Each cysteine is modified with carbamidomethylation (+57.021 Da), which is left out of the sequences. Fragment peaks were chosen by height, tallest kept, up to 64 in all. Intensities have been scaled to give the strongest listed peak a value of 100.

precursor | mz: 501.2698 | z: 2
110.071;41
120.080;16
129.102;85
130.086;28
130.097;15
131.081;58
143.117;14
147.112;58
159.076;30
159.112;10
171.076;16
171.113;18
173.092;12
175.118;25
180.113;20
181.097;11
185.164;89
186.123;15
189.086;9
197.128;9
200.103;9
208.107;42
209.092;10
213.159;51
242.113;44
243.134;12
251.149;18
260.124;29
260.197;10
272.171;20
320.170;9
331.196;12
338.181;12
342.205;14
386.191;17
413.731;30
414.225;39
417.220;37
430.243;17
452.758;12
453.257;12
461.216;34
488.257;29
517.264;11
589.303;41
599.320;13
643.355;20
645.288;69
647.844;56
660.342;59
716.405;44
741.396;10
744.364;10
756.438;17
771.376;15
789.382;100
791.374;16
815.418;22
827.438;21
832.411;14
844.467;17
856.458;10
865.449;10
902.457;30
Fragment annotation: {"y1": 175.118, "a2": 185.164, "int AGA": 200.103, "b2": 213.159, "b3": 342.205, "y9-18^2+": 386.191, "y5": 417.220, "y6": 488.257, "y7": 589.303, "y8": 660.342, "y9-18": 771.376, "y9": 789.382, "y10": 902.457}
Proposed peptide: VLEATAGAGGR, 99%
Modified residues: none
Share of listed intensity explained: 30%
Bond coverage: 7 of 10
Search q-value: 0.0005
Precursor neutral mass: 1000.525 Da
Stretches of unproven order: G7-G10

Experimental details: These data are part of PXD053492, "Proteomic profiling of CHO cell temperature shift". The biological material was derived from Cricetulus griseus. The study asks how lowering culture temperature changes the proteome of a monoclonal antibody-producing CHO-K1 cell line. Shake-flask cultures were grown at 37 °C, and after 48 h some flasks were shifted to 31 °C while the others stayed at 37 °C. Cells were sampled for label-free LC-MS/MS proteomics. Sample details: strain: CHO-K1 (monoclonal antibody producing); material: cells; medium: SFM-II; treatment: temperature shift to 31 °C. The protease used was trypsin. Data were collected with HCD fragmentation on Orbitrap Eclipse.